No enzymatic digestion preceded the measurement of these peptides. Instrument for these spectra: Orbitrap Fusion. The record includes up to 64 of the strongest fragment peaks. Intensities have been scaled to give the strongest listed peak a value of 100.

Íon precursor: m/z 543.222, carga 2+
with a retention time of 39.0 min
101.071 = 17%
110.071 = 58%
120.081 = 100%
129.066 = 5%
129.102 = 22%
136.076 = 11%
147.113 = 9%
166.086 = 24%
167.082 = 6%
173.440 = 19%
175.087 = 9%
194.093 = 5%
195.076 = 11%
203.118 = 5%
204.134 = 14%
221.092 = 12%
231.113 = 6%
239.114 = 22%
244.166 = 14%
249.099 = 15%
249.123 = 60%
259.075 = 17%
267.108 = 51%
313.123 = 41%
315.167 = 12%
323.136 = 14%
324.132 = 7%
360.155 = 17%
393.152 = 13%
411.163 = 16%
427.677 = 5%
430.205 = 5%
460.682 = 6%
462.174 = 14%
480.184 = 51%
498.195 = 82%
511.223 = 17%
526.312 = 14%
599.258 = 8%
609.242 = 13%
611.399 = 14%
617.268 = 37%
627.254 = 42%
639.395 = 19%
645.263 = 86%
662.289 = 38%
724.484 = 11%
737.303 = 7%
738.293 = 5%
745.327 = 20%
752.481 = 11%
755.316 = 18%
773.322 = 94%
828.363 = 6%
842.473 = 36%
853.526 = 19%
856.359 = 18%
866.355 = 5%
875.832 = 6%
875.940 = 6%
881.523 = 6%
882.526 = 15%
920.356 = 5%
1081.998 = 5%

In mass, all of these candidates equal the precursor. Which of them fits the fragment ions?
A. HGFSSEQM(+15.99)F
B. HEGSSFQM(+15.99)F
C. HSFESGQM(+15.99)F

Candidate B. Matched b and y ion counts: 7 for A, 11 for B and 8 for C.

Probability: 99%
Labelled peaks: 101.071: immonium Q; 110.071: immonium H; 120.081: immonium F; 166.086: y1; 239.114: a2; 249.099: b2-H2O; 249.123: y2-CH4SO; 267.108: b2; 313.123: y2; 323.136: b6 2+; 324.132: b3; 393.152: b4-H2O; 411.163: b4; 460.682: b8 2+; 480.184: b5-H2O; 498.195: b5; 511.223: precursor-CH4SO 2+; 617.268: a6; 627.254: b6-H2O; 645.263: b6; 745.327: a7; 755.316: b7-H2O; 773.322: b7; 856.359: b8-CH4SO; 920.356: b8